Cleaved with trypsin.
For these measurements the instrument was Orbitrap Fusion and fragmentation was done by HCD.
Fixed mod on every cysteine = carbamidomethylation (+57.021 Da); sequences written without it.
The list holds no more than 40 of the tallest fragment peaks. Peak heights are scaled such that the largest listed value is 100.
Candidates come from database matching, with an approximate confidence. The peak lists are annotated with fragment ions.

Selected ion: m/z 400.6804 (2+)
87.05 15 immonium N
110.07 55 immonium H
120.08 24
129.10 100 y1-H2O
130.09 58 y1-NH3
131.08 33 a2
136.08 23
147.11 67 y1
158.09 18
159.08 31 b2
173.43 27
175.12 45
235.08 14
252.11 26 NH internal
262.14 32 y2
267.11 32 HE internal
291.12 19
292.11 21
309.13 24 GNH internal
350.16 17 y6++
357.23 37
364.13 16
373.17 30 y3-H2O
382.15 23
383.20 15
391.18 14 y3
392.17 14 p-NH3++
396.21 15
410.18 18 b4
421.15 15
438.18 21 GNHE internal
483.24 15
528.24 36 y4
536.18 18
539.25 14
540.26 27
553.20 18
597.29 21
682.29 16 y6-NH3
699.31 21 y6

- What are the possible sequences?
  #1 TGNHEDK, confident

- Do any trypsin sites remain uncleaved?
  None present.

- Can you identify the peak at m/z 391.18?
  The identity of the m/z 391.18 peak is y3: the last 3 residues (EDK), charge 1+.

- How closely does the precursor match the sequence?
  Referenced to the computed m/z of 400.6803, the error is +0.3 ppm.

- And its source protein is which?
  Acyl-CoA dehydrogenase, C-terminal domain protein (acdA, D5REL3), residues 193 to 199.